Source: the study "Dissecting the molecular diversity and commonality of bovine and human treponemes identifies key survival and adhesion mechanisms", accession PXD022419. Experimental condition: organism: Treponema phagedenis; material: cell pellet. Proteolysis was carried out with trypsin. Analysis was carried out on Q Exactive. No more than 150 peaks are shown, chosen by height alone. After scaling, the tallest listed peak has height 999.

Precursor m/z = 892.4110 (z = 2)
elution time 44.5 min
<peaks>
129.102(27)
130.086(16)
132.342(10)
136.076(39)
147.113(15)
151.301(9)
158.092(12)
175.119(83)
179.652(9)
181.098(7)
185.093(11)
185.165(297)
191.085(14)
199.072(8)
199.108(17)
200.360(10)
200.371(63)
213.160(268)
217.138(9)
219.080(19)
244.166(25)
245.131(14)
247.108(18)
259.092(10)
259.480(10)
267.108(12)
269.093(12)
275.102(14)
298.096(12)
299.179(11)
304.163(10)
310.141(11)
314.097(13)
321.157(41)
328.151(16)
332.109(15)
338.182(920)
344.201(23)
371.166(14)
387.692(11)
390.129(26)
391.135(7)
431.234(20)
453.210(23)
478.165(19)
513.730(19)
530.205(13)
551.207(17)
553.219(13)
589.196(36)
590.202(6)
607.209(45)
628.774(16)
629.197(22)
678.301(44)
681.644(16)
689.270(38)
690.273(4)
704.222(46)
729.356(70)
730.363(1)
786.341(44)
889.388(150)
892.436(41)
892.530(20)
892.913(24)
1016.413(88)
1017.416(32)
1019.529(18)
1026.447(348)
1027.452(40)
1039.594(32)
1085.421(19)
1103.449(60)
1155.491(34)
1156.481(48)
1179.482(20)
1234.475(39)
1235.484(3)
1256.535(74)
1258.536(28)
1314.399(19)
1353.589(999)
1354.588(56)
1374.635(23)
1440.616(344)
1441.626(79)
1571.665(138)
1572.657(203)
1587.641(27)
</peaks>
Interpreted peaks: 175.12 y1 +R, 338.18 y2 +Y, 453.21 y3 +D, 729.36 y5 +YL, 889.39 y6 +C[Carbamidomethyl], 1026.45 y7 +H, 513.73 y7++, 1155.49 y8 +E, 1256.54 y9 +T, 628.77 y9++, 1353.59 y10 +P, 1440.62 y11 +S, 1571.67 y12 +M, 786.34 y12++, 213.16 b2 +VI, 344.20 b3 +M, 431.23 b4 +S, 158.09 y1-NH3, 321.16 y2-NH3, 185.17 a2, 181.10 PT-H2O internal, 185.09 SP internal, 191.09 MS-CO internal, 199.11 PT internal, 217.14 IM-CO internal, 219.08 MS internal, 245.13 IM internal, 267.11 EH internal, 298.10 HC[Carbamidomethyl] internal, 310.14 PTE-H2O internal, 328.15 PTE internal, 590.20 EHC[Carbamidomethyl]Y internal, 136.08 Imm-Y, 730.36 y5 13C, 1027.45 y7 13C, 1354.59 y10 13C, 1441.63 y11 13C, 1572.66 y12 13C
Putative peptide: VIMSPTEHC[Carbamidomethyl]YLDYR
Reliability: firm
Molecular formula: C78H118N20O24S2
Calculated monoisotopic mass: 1782.8069 Da
Error: +0.3 ppm
Explained intensity: 79%
From protein: beta-N-acetylhexosaminidase (FUT82_07365, A0A0B7GSA8)
Measured neutral mass: 1782.807 Da